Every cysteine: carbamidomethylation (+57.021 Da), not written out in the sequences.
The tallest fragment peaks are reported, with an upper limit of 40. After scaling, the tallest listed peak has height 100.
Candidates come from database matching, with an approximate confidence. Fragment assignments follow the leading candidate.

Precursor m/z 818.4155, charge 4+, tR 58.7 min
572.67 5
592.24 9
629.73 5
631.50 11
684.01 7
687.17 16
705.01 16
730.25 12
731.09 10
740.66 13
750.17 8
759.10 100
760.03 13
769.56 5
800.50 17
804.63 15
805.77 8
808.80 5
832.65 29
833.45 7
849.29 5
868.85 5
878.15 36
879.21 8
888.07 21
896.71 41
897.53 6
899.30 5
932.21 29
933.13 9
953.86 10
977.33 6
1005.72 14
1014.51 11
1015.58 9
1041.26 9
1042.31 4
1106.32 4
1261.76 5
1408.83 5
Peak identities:
687.17,y12++
759.10,y14++ +GS
832.65,y15++ +F
896.71,y16++ +Q
932.21,y17++ +A
1005.72,y18++ +F
1041.26,y19++ +A
953.86,y25+++
977.33,y26+++ +A
1261.76,b11
631.50,b11++
1408.83,b12 +F
705.01,b12++
740.66,b13++ +A
804.63,b14++ +Q
878.15,b15++ +F
868.85,b15-H2O++
Proposed peptide: LDLASYRELEAFAQFGSDLDQATQAKLNR
Reliability: high, 90%
PTMs: none
Theoretical neutral mass: 3269.6317 Da
Precursor mass error: +0.4 ppm
Share of listed intensity explained: 65%
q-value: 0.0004
Protein: ATP synthase subunit alpha (atpA, P37808)
Residues: 384-412
Protein's organism: Bacillus subtilis
Observed mass: 3269.633 Da
Stretches of unproven order: L1-L3, S5-E10, G16-S17, D18-R29

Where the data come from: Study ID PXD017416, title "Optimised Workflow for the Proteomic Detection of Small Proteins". Source species: Bacillus subtilis subsp. subtilis str. 168. Conditions of this sample: strain: 168 trp+; material: cells (intracellular proteins); extract: Arg-C digest; method: LTQ Orbitrap Elite, CID. Tandem mass spectra were obtained by CID. Fragment tolerance: 0.5 m/z.